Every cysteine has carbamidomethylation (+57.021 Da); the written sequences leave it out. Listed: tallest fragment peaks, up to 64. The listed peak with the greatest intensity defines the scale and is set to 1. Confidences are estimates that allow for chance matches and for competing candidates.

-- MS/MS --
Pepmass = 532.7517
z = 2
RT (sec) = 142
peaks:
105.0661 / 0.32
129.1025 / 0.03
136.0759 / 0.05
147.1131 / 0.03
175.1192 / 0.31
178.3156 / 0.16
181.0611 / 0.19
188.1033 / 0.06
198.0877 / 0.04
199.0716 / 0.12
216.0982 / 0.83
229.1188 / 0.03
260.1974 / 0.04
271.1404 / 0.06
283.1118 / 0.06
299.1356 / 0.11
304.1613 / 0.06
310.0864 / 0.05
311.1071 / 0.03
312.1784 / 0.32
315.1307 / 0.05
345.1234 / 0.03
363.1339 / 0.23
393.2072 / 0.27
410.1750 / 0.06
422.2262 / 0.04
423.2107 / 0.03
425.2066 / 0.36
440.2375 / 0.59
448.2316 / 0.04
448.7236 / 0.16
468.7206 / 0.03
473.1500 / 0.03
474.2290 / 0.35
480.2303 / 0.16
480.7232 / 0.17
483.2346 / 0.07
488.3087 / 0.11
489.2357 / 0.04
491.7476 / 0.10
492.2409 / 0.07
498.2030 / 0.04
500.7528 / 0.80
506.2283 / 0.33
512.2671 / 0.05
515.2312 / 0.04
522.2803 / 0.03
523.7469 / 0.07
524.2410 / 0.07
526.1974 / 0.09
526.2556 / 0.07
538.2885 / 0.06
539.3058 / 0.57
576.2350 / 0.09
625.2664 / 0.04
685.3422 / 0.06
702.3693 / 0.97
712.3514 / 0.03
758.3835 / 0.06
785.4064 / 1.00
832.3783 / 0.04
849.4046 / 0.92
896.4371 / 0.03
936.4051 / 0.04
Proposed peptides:
  SQM[Oxidation]YVQHR: 99%
Molecular formula: C44H69N15O14S
Precursor error: +1.8 ppm
Explained intensity: 74%
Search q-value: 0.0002
Source protein: Hyaluronidase-1 (HYAL1, Q12794)
Precursor neutral mass: 1063.489 Da
Residues whose order the peaks leave open: none
Ion assignments: 785.4064 = y6-64, 702.3693 = y5, 849.4046 = y6, 216.0982 = b2, 500.7528 = precursor-64^2+, 440.2375 = y3, 539.3058 = y4, 425.2066 = y6^2+, 312.1784 = y2, 175.1192 = y1, 393.2072 = y6-64^2+, 363.1339 = b3, 480.7232 = y7-17^2+, 199.0716 = b2-17, 299.1356 = b3-64, 526.1974 = b4, 524.2410 = precursor-17^2+, 523.7469 = precursor-18^2+, 188.1033 = a2, 685.3422 = y5-17, 410.1750 = internal-M[Oxidation]YV, 283.1118 = internal-M[Oxidation]Y-28, 136.0759 = immonium Y, 489.2357 = y7^2+, 198.0877 = b2-18, 498.2030 = a4, 832.3783 = y6-17, 422.2262 = y3-18, 625.2664 = b5, 345.1234 = b3-18, 311.1071 = internal-M[Oxidation]Y, 522.2803 = y4-17, 423.2107 = y3-17

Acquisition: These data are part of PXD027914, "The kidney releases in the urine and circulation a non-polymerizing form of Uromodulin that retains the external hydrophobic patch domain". Sample species: Homo sapiens. Sample conditions: method: Orbitrap Fusion Lumos, trypsin digest, EThcD. Peptides were generated by digestion with trypsin. Frag. method: HCD.